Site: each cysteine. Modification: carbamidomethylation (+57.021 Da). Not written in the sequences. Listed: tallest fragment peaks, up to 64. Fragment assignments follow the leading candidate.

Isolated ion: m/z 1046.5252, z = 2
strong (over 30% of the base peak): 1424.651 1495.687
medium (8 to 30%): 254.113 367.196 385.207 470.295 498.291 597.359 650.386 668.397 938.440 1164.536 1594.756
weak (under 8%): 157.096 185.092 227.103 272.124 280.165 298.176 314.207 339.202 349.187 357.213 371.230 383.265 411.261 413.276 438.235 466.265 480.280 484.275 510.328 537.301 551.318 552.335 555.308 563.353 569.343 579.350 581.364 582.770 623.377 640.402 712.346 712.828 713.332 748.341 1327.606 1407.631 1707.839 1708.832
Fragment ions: 712.346: y5, 938.440: y7, 1164.536: y9, 582.770: y9++, 1327.606: y10, 1424.651: y11, 712.828: y11++, 1495.687: y12, 748.341: y12++, 1594.756: y13, 1707.839: y14, 185.092: b2, 272.124: b3, 385.207: b4, 498.291: b5, 597.359: b6, 668.397: b7, 1407.631: y11-NH3, 254.113: b3-H2O, 367.196: b4-H2O, 480.280: b5-H2O, 579.350: b6-H2O, 650.386: b7-H2O, 157.096: a2, 357.213: a4, 470.295: a5, 640.402: a7, 227.103: int PE, 280.165: int PSI-H2O, 298.176: int PSI, 314.207: int SII, 411.261: int PSII, 413.276: int SIIV, 510.328: int PSIIV, 581.364: int PSIIVA, 713.332: y11++ 13C, 1708.832: y14 13C
Call: SPSIIVAPYPEPETYCLR
Estimated confidence: confident
Alternative assignments: nothing close
Modifications: only the fixed ones
Formula: C95H146N22O29S
Calculated mass: 2091.0347 Da
Precursor error: +0.6 ppm
Explained intensity: 91%
Backbone bonds with an ion: 10 of 17
Protein: Valine--tRNA ligase (NEZAVI_LOCUS2904, A0A9P0H341)
Organism: Nezara viridula
Measured neutral mass: 2091.036 Da
Residues the ladder does not order: S1-P2, P10-E11, P12-E13, T14-R18

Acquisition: Taxon: Nezara viridula. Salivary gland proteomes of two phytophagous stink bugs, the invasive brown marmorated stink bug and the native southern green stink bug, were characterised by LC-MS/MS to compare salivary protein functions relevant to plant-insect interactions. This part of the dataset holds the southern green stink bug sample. Experimental condition: material: salivary glands; sex and stage: mature female; extract: soluble protein extract, trypsin digest. Proteolytic enzyme: trypsin. Acquisition instrument: Q Exactive Plus.